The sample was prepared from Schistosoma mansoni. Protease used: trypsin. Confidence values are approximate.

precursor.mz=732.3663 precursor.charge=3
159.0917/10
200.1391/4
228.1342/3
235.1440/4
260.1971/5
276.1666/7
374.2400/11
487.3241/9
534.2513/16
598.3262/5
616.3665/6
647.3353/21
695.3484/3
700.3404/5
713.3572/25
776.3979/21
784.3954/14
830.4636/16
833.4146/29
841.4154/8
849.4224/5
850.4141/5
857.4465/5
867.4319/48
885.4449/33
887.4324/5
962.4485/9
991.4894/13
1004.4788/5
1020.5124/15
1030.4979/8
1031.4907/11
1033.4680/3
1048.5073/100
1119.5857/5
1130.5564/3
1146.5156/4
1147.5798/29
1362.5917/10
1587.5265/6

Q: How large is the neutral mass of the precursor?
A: It is 2194.077 Da, since (m/z − 1.00728) × 3 gives that value.

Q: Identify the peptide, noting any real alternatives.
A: QRELADATYVGSQC[Carbamidomethyl]ELNLK
Estimated confidence: 98%
Lower-ranked matches: none close

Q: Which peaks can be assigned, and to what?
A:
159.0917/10 [?]
200.1391/4 [internal LN-CO]
228.1342/3 [internal LN]
235.1440/4 [?]
260.1971/5 [y_2]
276.1666/7 [?]
374.2400/11 [y_3]
487.3241/9 [y_4]
534.2513/16 [?]
598.3262/5 [b_5]
616.3665/6 [y_5]
647.3353/21 [?]
695.3484/3 [b_6-H2O]
700.3404/5 [?]
713.3572/25 [b_6]
776.3979/21 [y_6]
784.3954/14 [b_7]
830.4636/16 [?]
833.4146/29 [?]
841.4154/8 [?]
849.4224/5 [?]
850.4141/5 [?]
857.4465/5 [a_8]
867.4319/48 [b_8-H2O]
885.4449/33 [b_8]
887.4324/5 [y_7-NH3]
962.4485/9 [?]
991.4894/13 [y_8]
1004.4788/5 [?]
1020.5124/15 [a_9]
1030.4979/8 [b_9-H2O]
1031.4907/11 [?]
1033.4680/3 [?]
1048.5073/100 [b_9]
1119.5857/5 [a_10]
1130.5564/3 [b_10-NH3]
1146.5156/4 [?]
1147.5798/29 [b_10]
1362.5917/10 [?]
1587.5265/6 [?]

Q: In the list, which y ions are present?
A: y2, y3, y4, y5, y6 and y8.

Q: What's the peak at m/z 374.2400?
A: m/z 374.2400 is y_3: the last 3 residues (NLK), charge 1+.